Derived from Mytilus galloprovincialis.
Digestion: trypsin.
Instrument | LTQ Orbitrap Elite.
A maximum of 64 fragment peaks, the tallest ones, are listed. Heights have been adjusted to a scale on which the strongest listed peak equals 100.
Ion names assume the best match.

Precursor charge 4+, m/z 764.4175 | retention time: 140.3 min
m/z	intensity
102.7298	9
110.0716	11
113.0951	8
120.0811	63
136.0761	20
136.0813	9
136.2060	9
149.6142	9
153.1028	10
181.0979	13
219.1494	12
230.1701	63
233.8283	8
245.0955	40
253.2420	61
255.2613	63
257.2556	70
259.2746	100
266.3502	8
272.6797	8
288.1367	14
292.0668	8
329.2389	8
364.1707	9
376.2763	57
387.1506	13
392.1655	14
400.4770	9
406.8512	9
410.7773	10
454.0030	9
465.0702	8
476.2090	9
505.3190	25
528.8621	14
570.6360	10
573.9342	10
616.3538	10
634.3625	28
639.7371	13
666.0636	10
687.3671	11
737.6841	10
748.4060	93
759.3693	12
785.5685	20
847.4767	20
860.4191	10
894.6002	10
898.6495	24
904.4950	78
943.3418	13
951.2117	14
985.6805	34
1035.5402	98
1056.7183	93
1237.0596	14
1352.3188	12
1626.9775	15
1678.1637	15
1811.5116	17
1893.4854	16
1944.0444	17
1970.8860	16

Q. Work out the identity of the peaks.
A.
y1	376.28
y2	505.32
y3	634.36
y4	748.41
y5	847.48
y6	904.50
y7	1035.54
b3	785.57
b4	898.65
b5	985.68
b6	1056.72
b6^2	528.86
y3-H2O	616.35
int. PM[Oxidation]	245.10
int. VMG	288.14
int. PSSD	387.15
int. PM[Oxidation]F	392.17
F immonium	120.08
intact tag	230.17

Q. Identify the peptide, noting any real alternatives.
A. [TMT6plex]-K[TMT6plex]VVISAPSSDSPM[Oxidation]FVMGVNEEK[TMT6plex] (95%)